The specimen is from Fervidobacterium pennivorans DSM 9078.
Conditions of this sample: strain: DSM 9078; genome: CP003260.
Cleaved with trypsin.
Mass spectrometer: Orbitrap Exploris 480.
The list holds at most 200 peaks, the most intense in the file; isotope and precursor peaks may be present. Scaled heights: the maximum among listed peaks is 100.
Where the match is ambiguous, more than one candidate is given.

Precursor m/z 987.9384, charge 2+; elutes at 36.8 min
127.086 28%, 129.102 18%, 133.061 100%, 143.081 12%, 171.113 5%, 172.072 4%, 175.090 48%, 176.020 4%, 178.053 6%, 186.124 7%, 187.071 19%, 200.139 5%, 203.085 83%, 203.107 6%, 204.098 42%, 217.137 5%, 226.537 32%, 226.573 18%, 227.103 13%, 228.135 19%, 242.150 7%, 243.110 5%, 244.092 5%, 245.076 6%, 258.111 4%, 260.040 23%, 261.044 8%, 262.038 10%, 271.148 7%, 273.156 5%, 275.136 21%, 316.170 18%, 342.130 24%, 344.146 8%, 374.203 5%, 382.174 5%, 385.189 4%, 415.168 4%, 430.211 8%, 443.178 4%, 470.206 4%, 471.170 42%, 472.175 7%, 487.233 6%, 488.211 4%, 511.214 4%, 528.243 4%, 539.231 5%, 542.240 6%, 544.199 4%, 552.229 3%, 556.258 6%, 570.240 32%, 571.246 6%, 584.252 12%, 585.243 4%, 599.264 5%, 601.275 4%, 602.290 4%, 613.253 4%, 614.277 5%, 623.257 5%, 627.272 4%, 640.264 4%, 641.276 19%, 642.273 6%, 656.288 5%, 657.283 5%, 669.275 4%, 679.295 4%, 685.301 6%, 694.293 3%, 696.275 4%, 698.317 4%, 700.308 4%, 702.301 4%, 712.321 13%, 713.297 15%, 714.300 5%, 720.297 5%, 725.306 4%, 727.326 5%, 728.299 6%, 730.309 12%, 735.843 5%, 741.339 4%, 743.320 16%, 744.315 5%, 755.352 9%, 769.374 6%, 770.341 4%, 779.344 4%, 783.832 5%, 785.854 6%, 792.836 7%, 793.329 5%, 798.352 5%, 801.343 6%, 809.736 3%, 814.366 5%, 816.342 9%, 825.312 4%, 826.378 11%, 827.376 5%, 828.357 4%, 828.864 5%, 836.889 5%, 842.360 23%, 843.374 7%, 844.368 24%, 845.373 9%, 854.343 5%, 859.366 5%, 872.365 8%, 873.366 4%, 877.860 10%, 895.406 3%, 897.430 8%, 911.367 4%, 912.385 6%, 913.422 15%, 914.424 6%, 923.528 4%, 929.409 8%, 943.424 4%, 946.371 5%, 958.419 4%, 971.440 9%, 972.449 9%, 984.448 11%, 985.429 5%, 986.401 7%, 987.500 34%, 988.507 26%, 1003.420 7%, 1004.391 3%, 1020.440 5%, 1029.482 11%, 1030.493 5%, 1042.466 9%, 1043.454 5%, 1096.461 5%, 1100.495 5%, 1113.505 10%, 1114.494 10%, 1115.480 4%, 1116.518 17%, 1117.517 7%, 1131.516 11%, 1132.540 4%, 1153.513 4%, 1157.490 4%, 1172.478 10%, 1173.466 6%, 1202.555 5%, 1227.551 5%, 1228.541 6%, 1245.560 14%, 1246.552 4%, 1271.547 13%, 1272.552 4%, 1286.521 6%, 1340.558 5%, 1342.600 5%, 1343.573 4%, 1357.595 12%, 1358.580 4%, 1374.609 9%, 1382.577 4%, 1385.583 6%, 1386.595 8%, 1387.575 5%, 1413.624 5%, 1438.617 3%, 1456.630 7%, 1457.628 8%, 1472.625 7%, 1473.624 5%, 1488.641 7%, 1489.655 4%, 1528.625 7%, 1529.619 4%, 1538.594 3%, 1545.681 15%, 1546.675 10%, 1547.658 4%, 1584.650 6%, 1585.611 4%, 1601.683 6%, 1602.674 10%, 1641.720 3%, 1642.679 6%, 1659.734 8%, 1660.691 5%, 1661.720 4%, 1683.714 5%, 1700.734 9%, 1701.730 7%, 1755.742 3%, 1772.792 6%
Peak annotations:
133.061	y_1 +N
204.098	y_2 +A
275.136	y_3 +A
374.203	y_4 +V
844.368	y_8
1029.482	y_10 +GK
1116.518	y_11 +S
1245.560	y_12 +E
1374.609	y_13 +E
1488.641	y_14 +N
1545.681	y_15 +G
1659.734	y_16 +N
1772.792	y_17 +L
203.085	b_2 +AM
316.170	b_3 +L
430.211	b_4 +N
487.233	b_5 +G
601.275	b_6 +N
730.309	b_7 +E
859.366	b_8 +E
1003.420	b_10 +SG
1131.516	b_11 +K
1228.541	b_12 +P
1357.595	b_13 +E
679.295	b_13^2
1472.625	b_14 +D
1601.683	b_15 +E
801.343	b_15^2
1700.734	b_16 +V
187.071	y_2-NH3
258.111	y_3-NH3
1227.551	y_12-H2O
614.277	y_12-H2O^2
1528.625	y_15-NH3
1641.720	y_16-H2O
1642.679	y_16-NH3
1755.742	y_17-NH3
943.424	y_18-H2O^2
470.206	b_5-NH3
584.252	b_6-NH3
712.321	b_7-H2O
713.297	b_7-NH3
1113.505	b_11-H2O
1114.494	b_11-NH3
1340.558	b_13-NH3
728.299	b_14-NH3^2
1584.650	b_15-NH3
792.836	b_15-NH3^2
1683.714	b_16-NH3
842.360	b_16-NH3^2
175.090	a_2
143.081	internal AA
171.113	internal VA
172.072	internal NG
186.124	internal GK
200.139	internal LN-CO
227.103	internal PE
228.135	internal LN
242.150	internal VAA
244.092	internal NE
245.076	internal ED
273.156	internal SGK
342.130	internal PED
344.146	internal DEV
471.170	internal PEDE
570.240	internal PEDEV
641.276	internal PEDEVA
472.175	internal PEDE M+1
571.246	internal PEDEV M+1
714.300	b_7-NH3 M+1
845.373	y_8 M+1
1030.493	y_10 M+1
1117.517	y_11 M+1
1473.624	b_14 M+1
1489.655	y_14 M+1
1529.619	y_15-NH3 M+1
1546.675	y_15 M+1
1602.674	b_15 M+1
1701.730	b_16 M+1
First choice: AMLNGNEESGKPEDEVAAN
Reliability: confident
Mods: none | Monoisotopic mass: 1973.8636 Da | Explained intensity: 55% | Backbone bonds with an ion: 17 of 18 | Protein's organism: Fervidobacterium pennivorans | Measured neutral mass: 1973.862 Da